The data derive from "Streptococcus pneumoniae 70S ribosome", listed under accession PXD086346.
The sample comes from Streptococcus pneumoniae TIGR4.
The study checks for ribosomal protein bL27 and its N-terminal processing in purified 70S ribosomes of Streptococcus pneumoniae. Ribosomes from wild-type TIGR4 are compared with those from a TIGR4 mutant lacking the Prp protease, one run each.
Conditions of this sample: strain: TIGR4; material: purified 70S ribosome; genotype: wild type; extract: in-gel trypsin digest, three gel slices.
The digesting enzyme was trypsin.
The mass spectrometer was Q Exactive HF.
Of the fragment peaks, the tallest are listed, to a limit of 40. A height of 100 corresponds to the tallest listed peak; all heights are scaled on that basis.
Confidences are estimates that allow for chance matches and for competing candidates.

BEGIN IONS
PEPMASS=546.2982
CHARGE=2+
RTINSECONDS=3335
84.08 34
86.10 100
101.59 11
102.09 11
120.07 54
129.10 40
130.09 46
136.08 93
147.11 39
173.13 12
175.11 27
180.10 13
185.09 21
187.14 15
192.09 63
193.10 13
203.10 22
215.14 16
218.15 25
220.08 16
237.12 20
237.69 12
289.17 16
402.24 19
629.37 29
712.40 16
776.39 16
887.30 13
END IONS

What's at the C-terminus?
The residue is arginine (R).

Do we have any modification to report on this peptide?
Yes, modified as follows: oxidation on M4.

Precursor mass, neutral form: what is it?
The m/z less the proton mass (1.00728), all multiplied by 2, is 1090.582 Da.

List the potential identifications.
TTIM[Oxidation]NLINR (98%)

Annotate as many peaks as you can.
289.17 is y2 +NR | 629.37 is y5 +NLI | 776.39 is y6 +M[Oxidation] | 203.10 is b2 +TT | 185.09 is b2-H2O | 86.10 is Imm-L/I

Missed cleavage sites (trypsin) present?
It has none.

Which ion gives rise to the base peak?
m/z 86.10 is identified as Imm-L/I, representing the immonium ion of leucine or isoleucine.

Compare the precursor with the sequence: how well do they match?
Calculated m/z: 546.2975; error: +1.3 ppm.